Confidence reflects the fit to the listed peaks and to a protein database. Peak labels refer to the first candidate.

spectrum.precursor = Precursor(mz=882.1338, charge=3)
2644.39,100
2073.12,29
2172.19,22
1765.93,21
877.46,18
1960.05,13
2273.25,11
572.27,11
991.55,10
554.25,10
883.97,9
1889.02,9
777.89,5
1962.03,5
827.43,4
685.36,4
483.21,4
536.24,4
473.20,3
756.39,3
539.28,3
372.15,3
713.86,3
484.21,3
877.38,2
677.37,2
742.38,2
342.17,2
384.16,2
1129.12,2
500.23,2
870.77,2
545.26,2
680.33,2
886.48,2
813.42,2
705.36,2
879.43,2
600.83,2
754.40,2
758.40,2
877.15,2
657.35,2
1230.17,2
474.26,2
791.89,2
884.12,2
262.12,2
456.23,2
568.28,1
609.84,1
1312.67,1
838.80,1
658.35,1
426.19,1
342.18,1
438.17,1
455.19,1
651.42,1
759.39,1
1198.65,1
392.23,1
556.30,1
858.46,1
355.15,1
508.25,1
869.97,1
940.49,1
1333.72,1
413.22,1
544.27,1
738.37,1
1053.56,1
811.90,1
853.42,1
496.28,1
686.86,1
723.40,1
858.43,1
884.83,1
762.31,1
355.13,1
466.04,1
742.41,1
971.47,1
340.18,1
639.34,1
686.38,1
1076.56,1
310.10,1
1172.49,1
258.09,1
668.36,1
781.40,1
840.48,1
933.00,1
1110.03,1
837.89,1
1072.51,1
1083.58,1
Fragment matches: y5 539.28, y7 +LE 781.40, y9 +LP 991.55, y9^2+ 496.28, y11^2+ +QV 609.84, y13^2+ +IN 723.40, y17 1889.02, y18 +A 1960.05, y19 +L 2073.12, y20 +V 2172.19, y21 +T 2273.25, b4 372.15, b5 +T 473.20, b6 +V 572.27, b7 +L 685.36, b8 +A 756.39, b13 1312.67, b14^2+ +N 713.86, b15^2+ +Q 777.89, b16^2+ +V 827.43, b17^2+ +L 883.97, b20^2+ +PLE 1053.56, y11-H2O^2+ 600.83, y12-NH3^2+ 658.35, b4-NH3 355.13, b5-H2O 455.19, b6-H2O 554.25, b8-H2O 738.37, b14-NH3^2+ 705.36, a6 544.27, a7 657.35, precursor 2644.39, PLE internal 340.18
Hits: {"AN[Deamidated]GQTVLAEGEKINQVLPLEGFSTK": "probable, 85%", "ANGQ[Deamidated]TVLAEGEKINQVLPLEGFSTK": "unlikely, 10%"}
PTMs: deamidation on N2 | Theoretical neutral mass: 2643.3756 Da | Intensity explained: 66% | Bonds covered: 13 of 24 | Protein match: Peptidase M1 membrane alanine aminopeptidase domain-containing protein (SAMN05444388_101130, A0A1M5FVS1) | Protein's organism: Flavobacterium johnsoniae | Precursor neutral mass: 2643.380 Da | Residues the ladder does not order: A1-Q4, E9-K12, L19-E20, G21-K25

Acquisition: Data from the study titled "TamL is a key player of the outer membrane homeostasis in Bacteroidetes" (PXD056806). Taxonomy: Flavobacterium johnsoniae. Recorded for this sample: medium: CYE medium. Digestion was done with trypsin. MS used: timsTOF Pro.